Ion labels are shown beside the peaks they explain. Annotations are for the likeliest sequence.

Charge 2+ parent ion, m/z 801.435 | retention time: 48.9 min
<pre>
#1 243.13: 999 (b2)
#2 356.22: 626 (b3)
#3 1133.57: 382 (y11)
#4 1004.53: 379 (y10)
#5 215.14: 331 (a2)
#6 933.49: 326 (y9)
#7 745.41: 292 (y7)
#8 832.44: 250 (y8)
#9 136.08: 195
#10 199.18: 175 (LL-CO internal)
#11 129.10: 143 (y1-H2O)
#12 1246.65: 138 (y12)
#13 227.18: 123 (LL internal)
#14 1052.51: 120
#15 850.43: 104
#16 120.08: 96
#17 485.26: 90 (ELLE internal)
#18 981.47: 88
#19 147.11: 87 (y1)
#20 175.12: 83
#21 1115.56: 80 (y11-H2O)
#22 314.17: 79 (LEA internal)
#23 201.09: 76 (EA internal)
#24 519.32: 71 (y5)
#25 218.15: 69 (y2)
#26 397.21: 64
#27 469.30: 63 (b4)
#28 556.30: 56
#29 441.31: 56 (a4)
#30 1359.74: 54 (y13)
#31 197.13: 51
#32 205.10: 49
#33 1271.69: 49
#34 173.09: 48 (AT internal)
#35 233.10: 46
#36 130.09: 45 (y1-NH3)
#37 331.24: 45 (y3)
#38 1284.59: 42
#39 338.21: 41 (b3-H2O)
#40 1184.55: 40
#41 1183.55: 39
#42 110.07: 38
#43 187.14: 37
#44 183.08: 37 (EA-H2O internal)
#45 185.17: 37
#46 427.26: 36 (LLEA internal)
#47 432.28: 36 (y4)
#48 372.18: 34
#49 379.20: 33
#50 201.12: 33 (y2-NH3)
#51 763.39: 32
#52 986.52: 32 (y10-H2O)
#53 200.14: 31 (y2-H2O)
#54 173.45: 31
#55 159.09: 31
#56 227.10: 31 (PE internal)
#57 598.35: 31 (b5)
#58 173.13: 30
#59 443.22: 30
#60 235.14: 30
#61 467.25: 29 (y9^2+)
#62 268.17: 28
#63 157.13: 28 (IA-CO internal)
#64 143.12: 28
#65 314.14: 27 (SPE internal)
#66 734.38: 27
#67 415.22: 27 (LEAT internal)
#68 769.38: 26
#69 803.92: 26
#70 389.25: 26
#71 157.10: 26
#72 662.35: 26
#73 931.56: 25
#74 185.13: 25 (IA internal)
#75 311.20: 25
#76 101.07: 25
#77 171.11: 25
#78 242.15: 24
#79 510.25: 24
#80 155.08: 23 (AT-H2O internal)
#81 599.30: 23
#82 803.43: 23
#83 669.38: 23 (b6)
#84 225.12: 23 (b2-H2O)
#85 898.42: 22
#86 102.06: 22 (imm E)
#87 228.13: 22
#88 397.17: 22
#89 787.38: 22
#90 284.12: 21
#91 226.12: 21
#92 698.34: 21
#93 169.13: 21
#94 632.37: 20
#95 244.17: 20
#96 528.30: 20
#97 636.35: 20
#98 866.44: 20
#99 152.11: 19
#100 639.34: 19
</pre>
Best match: IELLEATSPESTIAK, probability 0.99
Molecular formula: C70H120N16O26
Theoretical neutral mass: 1600.8560 Da
Share of listed intensity explained: 72%
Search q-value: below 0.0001
Observed mass: 1600.855 Da

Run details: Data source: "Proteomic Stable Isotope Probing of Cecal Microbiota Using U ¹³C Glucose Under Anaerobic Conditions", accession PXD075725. The sample: organism: mouse cecal microbiota; treatment: 100% U-13C glucose labelling; medium: deoxygenated M9 medium with 0.3 g/L sodium thioglycolate; setting: anaerobic incubation. The digesting enzyme was trypsin. Spectra were acquired by HCD fragmentation; the instrument was Orbitrap Fusion Lumos.